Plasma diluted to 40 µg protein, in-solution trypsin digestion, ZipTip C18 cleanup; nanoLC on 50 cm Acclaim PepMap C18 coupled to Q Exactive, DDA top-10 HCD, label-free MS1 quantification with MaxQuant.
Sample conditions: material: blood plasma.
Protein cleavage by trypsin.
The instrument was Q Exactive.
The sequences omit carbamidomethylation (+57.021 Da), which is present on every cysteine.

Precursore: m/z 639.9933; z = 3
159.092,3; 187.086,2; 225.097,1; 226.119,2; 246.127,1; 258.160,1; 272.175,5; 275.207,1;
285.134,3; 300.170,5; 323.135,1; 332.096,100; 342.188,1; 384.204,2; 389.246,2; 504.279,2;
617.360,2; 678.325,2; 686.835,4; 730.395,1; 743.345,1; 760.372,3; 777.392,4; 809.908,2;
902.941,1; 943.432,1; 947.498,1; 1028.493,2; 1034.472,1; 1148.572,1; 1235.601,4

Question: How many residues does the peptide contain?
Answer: 16 residues long.

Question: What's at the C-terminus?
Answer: The residue is lysine (K).

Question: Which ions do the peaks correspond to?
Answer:
- 159.092: Imm-W
- 272.175: a2
- 275.207: y2
- 300.170: b2
- 342.188: b5^2
- 384.204: int(VFH)
- 389.246: y3
- 504.279: y4
- 617.360: y5
- 678.325: y12-17^2
- 686.835: y12^2
- 760.372: y13^2
- 777.392: y6
- 809.908: y14^2
- 902.941: y15^2
- 947.498: y8
- 1028.493: b9
- 1148.572: y10
- 1235.601: y11

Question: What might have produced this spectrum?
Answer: IWVFHSNSGLCLDNKK [0.99]

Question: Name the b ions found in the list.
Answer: b2, b5 and b9.